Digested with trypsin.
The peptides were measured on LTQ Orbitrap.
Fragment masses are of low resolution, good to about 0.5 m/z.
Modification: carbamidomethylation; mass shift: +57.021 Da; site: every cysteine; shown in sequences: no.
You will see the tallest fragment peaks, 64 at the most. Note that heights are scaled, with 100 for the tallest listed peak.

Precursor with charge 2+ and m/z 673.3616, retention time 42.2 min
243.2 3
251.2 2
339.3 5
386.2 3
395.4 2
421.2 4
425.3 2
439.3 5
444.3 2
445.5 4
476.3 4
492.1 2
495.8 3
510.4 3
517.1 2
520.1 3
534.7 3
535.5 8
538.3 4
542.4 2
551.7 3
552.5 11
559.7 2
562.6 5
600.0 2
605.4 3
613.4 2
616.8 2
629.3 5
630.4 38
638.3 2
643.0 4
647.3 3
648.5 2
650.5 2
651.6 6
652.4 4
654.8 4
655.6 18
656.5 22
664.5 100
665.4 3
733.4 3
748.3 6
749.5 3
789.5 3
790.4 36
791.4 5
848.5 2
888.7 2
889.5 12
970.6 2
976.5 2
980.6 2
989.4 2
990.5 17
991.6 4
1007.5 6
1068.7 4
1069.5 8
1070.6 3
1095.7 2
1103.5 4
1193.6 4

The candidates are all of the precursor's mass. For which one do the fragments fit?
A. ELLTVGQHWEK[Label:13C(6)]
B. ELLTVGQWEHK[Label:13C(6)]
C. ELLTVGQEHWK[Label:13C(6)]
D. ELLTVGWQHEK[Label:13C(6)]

The answer is ELLTVGQEHWK[Label:13C(6)], option C. Matches among the b and y ions: 14 for A, 13 for B, 16 for C and 12 for D.

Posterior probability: 99%
Assigned peaks: 243.2 [b2]; 339.3 [y2]; 439.3 [b4-H2O]; 476.3 [y3]; 538.3 [b5-H2O]; 552.5 [y9++]; 605.4 [y4]; 613.4 [b6]; 664.5 [prec-H2O++]; 733.4 [y5]; 790.4 [y6]; 791.4 [y6 13C]; 889.5 [y7]; 989.4 [b9-H2O]; 990.5 [y8]; 991.6 [y8 13C]; 1007.5 [b9]; 1103.5 [y9]; 1193.6 [b10]